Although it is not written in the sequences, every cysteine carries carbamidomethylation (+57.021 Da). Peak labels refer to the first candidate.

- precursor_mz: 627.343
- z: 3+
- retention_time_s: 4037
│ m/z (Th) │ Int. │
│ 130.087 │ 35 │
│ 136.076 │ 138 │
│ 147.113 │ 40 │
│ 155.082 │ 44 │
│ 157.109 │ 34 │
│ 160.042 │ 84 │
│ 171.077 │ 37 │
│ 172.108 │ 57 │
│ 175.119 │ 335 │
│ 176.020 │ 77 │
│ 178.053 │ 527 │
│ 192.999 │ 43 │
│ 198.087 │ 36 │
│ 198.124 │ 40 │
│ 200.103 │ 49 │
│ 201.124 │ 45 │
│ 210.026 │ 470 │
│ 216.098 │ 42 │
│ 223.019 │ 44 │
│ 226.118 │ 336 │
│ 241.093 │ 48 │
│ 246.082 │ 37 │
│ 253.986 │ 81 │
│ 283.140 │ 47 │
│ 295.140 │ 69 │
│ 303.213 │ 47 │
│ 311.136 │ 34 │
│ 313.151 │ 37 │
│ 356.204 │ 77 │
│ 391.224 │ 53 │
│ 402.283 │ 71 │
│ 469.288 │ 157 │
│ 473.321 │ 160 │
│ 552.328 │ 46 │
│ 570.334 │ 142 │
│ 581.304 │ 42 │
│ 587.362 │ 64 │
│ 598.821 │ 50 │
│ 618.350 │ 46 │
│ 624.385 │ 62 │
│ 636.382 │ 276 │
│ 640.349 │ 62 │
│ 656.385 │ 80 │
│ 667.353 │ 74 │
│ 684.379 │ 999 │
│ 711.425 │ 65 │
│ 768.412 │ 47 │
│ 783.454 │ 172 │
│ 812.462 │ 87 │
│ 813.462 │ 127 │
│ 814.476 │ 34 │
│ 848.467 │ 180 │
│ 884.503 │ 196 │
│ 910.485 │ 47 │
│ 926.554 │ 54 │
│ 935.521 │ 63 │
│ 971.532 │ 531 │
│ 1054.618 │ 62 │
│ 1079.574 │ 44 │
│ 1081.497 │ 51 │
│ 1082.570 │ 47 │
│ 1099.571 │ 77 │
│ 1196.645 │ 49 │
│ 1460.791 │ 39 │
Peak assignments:
m/z 175.119: y1 +R
m/z 303.213: y2 +K
m/z 402.283: y3 +V
m/z 473.321: y4 +A
m/z 636.382: y5 +Y
m/z 783.454: y6 +F
m/z 884.503: y7 +T
m/z 971.532: y8 +S
m/z 1196.645: y10 +PQ
m/z 598.821: y10++
m/z 356.204: b3 +RQA
m/z 469.288: b4 +I
m/z 570.334: b5 +T
m/z 684.379: b6 +N
m/z 391.224: b7++ +P
m/z 157.109: y1-H2O
m/z 1082.570: y9-NH3
m/z 552.328: b5-H2O
m/z 667.353: b6-NH3
m/z 1079.574: b10-H2O
m/z 656.385: a6
m/z 172.108: internal QA-CO
m/z 198.087: internal TN-H2O
m/z 198.124: internal PQ-CO
m/z 200.103: internal QA
m/z 216.098: internal TN
m/z 226.118: internal PQ
m/z 295.140: internal TNP-H2O
m/z 313.151: internal TNP
m/z 136.076: imm Y
Best match: RQAITNPQSTFYAVKR
Assignment confidence: confident
Calculated monoisotopic mass: 1879.0064 Da
Bonds covered: 13 of 15
Neutral mass: 1879.007 Da

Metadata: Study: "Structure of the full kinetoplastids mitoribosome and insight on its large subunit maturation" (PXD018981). Species in the dataset: Leishmania tarentolae and Trypanosoma cruzi cruzi. Digestion was done with trypsin. The instrument was Q Exactive, and the fragmentation method was HCD.